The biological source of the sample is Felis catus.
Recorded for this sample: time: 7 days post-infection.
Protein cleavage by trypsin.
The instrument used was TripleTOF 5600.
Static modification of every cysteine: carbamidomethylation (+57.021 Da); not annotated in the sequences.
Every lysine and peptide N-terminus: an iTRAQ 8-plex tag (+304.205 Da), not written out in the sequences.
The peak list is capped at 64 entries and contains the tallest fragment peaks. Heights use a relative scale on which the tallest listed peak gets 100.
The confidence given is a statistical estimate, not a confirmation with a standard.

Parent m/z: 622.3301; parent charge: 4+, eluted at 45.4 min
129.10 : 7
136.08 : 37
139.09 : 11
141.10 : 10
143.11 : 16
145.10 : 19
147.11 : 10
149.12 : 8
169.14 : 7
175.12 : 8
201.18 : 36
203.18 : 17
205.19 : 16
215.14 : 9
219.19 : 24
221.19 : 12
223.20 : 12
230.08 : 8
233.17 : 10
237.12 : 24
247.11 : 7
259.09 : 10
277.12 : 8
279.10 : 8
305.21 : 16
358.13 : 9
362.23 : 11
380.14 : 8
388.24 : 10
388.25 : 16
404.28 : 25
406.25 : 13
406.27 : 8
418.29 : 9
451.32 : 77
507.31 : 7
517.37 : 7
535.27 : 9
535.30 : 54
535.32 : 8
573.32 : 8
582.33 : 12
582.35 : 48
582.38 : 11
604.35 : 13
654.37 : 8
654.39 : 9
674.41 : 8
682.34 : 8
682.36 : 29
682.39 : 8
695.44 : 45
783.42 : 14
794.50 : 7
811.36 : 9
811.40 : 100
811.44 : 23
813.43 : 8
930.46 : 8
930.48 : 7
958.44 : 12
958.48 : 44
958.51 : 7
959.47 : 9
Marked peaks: 136.08 imm Y, 277.12 int EF, 305.21 cleaved tag, 358.13 int DNQ, 380.14 int TYD, 406.25 b_1, 451.32 y_1, 535.30 b_2, 582.35 y_2, 654.37 a_3, 682.36 b_3, 695.44 y_3, 794.50 y_4, 811.40 b_4, 958.48 b_5
Leading candidate: TEFEFITYDNQVLMK (0.99)
Bonds covered: 9 of 14
Measured neutral mass: 2485.291 Da